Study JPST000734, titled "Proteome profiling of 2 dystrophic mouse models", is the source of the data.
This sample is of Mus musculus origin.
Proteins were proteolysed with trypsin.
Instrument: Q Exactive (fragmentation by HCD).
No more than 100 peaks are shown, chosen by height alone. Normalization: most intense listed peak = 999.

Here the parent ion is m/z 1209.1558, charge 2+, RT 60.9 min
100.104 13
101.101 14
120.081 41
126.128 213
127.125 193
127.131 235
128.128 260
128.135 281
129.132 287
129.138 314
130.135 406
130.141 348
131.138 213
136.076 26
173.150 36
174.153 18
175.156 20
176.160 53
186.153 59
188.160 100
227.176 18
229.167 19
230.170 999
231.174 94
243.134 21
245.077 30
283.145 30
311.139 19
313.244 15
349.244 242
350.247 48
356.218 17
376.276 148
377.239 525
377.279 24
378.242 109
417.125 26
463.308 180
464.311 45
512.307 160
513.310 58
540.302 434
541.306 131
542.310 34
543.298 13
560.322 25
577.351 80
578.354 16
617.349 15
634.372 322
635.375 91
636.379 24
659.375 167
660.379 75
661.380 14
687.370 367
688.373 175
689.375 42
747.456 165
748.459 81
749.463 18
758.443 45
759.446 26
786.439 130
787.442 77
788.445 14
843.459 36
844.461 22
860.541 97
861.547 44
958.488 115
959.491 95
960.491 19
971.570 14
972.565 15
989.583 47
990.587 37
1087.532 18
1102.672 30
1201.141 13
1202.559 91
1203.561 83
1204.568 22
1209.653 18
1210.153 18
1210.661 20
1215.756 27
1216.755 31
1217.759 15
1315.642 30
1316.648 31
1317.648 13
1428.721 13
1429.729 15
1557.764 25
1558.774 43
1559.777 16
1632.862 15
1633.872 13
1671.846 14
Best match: [+229.1629]-FYFVGDEDLLEIIGNSK[+229.1629] (99%)
Calculated mass: 2416.2932 Da
Protein: Cytoplasmic dynein 1 heavy chain 1 (Dync1h1, Q9JHU4)
Species: Mus musculus
Neutral mass: 2416.297 Da
Peaks accounted for: [(230.170, "tag ion"), (377.239, "b1"), (540.302, "b2"), (130.135, "reporter"), (687.370, "b3"), (130.141, "reporter"), (634.372, "y4"), (129.138, "reporter"), (129.132, "reporter"), (128.135, "reporter"), (128.128, "reporter"), (349.244, "a1"), (127.131, "reporter"), (126.128, "reporter"), (131.138, "reporter"), (127.125, "reporter"), (463.308, "y2"), (688.373, "b3 isotope"), (659.375, "a3"), (747.456, "y5"), (512.307, "a2"), (376.276, "y1"), (541.306, "b2 isotope"), (786.439, "b4"), (958.488, "b6"), (378.242, "b1 isotope"), (860.541, "y6"), (959.491, "b6 isotope"), (231.174, "tag ion isotope"), (635.375, "y4 isotope"), (1202.559, "b8"), (1203.561, "b8 isotope"), (748.459, "y5 isotope"), (577.351, "y3"), (787.442, "b4 isotope"), (660.379, "a3 isotope"), (513.310, "a2 isotope"), (350.247, "a1 isotope"), (989.583, "y7"), (464.311, "y2 isotope"), (758.443, "a4"), (861.547, "y6 isotope"), (1558.774, "b11 isotope"), (689.375, "b3 2nd isotope"), (120.081, "F immonium"), (990.587, "y7 isotope"), (843.459, "b5"), (542.310, "b2 2nd isotope"), (1216.755, "y9 isotope"), (1316.648, "b9 isotope"), (1102.672, "y8"), (245.077, "DE internal"), (283.145, "YF-CO internal"), (1315.642, "b9"), (1215.756, "y9"), (417.125, "GDED internal"), (759.446, "a4 isotope"), (136.076, "Y immonium"), (1557.764, "b11"), (560.322, "y3-NH3"), (377.279, "y1 isotope"), (636.379, "y4 2nd isotope"), (1204.568, "b8 2nd isotope"), (844.461, "b5 isotope"), (243.134, "LE internal"), (311.139, "YF internal"), (960.491, "b6 2nd isotope"), (1087.532, "b7"), (749.463, "y5 2nd isotope"), (227.176, "LL internal"), (356.218, "LLE internal"), (1559.777, "b11 2nd isotope"), (578.354, "y3 isotope"), (617.349, "y4-NH3"), (1217.759, "y9 2nd isotope"), (1429.729, "b10 isotope"), (972.565, "y7-NH3"), (661.380, "a3 2nd isotope"), (971.570, "y7-H2O"), (788.445, "b4 2nd isotope"), (1428.721, "b10"), (1317.648, "b9 2nd isotope")]